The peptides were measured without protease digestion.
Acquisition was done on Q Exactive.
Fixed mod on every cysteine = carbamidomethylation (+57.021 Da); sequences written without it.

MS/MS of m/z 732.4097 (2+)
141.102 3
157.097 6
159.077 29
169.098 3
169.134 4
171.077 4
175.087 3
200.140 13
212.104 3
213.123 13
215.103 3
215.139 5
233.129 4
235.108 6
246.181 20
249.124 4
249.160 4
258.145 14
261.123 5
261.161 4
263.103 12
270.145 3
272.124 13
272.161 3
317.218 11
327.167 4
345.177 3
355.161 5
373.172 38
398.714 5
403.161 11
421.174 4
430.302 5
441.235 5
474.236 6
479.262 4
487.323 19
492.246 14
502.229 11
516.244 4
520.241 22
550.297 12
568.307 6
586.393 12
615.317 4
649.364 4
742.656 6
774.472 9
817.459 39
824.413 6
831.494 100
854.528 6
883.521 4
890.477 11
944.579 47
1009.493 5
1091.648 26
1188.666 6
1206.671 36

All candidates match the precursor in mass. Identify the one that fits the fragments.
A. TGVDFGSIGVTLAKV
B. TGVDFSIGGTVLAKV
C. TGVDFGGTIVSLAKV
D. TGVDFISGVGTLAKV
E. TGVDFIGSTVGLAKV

It is E, TGVDFIGSTVGLAKV.

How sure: 99%
Fragment ions: 157.097 [int(GV)], 159.077 [b2], 200.140 [int(AK)], 215.103 [int(VD)], 235.108 [int(DF-CO)], 246.181 [y2], 258.145 [b3], 261.161 [int(FI)], 263.103 [int(DF)], 272.124 [int(GVD)], 317.218 [y3], 345.177 [a4], 355.161 [b4-H2O], 373.172 [b4], 430.302 [y4], 487.323 [y5], 492.246 [a5], 502.229 [b5-H2O], 520.241 [b5], 586.393 [y6], 615.317 [b6-H2O], 774.472 [y8], 831.494 [y9], 944.579 [y10], 1091.648 [y11], 1188.666 [y12-H2O], 1206.671 [y12]